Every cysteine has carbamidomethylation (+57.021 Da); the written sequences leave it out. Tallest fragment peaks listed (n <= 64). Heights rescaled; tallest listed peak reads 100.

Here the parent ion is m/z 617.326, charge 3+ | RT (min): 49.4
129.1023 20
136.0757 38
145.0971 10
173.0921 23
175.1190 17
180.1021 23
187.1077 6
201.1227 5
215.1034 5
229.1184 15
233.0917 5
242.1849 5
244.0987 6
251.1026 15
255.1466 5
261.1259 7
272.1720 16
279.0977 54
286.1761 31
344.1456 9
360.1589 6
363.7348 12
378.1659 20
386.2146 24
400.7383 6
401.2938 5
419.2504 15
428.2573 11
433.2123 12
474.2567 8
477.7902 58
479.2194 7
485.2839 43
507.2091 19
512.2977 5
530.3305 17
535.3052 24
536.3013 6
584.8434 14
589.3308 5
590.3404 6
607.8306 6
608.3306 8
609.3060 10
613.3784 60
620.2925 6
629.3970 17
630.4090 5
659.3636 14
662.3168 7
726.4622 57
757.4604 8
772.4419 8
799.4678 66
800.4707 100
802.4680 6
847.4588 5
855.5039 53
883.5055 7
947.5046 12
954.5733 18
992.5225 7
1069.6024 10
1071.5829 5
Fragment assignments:
175.1190 y1
401.2938 y3
530.3305 y4
536.3013 y10-H2O++
629.3970 y5
662.3168 b6
757.4604 y6
1071.5829 y10-H2O
Candidate: GKEFEAVSSGTQVEIIR, 0.90
Modifications: none | Elemental formula: C80H132N22O28 | Calculated monoisotopic mass: 1848.9581 Da | Cleavages seen: 6 of 16 | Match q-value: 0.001
Another precursor seems to contribute: TALM[+15.9949]PIVESVR, charge 2, m/z 616.34; its peaks: b2 173.0921, b3 286.1761, b4 433.2123, y5 589.3308, y7 799.4678

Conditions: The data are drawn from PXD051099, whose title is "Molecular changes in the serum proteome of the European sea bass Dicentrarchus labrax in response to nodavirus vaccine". Origin (species): Dicentrarchus labrax. Conditions of this sample: material: blood serum. Digest: trypsin. Acquired on Orbitrap Exploris 480.